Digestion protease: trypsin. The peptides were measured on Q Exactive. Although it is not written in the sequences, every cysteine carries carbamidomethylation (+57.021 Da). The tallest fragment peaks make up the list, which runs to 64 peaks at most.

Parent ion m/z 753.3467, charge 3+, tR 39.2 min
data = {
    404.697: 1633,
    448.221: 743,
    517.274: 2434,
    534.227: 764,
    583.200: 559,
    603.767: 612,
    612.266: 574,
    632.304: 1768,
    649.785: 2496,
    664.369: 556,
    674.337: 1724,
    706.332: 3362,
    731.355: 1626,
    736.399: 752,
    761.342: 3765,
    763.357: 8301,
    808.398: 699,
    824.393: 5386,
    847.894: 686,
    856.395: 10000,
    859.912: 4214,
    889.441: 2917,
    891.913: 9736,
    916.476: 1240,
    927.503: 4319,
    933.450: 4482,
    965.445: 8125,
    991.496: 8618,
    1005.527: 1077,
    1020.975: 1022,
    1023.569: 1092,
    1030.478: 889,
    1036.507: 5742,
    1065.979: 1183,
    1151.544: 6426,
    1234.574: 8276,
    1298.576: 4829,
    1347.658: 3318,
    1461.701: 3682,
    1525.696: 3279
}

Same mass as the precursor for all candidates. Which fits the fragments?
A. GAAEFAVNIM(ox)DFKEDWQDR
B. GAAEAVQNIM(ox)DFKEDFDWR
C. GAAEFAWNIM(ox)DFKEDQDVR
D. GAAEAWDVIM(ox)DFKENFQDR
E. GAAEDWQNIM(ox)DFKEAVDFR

Answer: C, GAAEFAWNIM(ox)DFKEDQDVR. Matched b and y fragment ions: 3 for A, 2 for B, 14 for C, 1 for D and 1 for E.

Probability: 0.99
Fragment matches: 517.274: y4 | 632.304: y5 | 649.785: y10^2+ | 674.337: y11-CH4SO^2+ | 706.332: y11^2+ | 731.355: y12-CH4SO^2+ | 761.342: y6 | 763.357: y12^2+ | 824.393: y13-CH4SO^2+ | 856.395: y13^2+ | 859.912: y14-CH4SO^2+ | 889.441: y7 | 891.913: y14^2+ | 933.450: y15-CH4SO^2+ | 965.445: y15^2+ | 1020.975: y16-H2O^2+ | 1036.507: y8 | 1151.544: y9 | 1234.574: y10-CH4SO | 1298.576: y10 | 1347.658: y11-CH4SO | 1461.701: y12-CH4SO | 1525.696: y12